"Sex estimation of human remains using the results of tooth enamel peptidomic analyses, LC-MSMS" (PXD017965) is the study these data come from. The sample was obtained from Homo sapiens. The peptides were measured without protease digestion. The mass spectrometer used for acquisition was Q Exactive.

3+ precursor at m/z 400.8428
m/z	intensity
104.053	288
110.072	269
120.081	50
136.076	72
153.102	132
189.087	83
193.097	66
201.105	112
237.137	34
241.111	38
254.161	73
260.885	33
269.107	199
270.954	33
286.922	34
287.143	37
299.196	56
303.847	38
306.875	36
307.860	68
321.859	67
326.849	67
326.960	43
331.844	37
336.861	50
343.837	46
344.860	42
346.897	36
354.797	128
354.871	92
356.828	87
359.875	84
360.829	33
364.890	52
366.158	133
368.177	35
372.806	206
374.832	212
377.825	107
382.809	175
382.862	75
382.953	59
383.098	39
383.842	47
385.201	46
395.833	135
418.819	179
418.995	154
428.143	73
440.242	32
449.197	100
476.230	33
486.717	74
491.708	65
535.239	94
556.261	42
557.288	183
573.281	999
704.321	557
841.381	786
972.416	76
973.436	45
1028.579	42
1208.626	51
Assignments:
y_4 476.230
y_5 573.281
y_5++ 287.143
y_6 704.321
y_7 841.381
y_8 972.416
y_8++ 486.717
y_9++ 535.239
y_5-NH3 556.261
a_2 201.105
internal MH-CO 241.111
internal PR 254.161
internal MH 269.107
internal PMH 366.158
internal MPR 385.201
M immonium 104.053
H immonium 110.072
Call: MPMHMPRM[+15.9949]PG
Reliability: medium
Other candidates: MPMHMPRMP[+15.9949]G - very low
Localization is not certain.
From protein: Enamelin (ENAM, Q9NRM1)
Organism: Homo sapiens
Observed mass: 1199.507 Da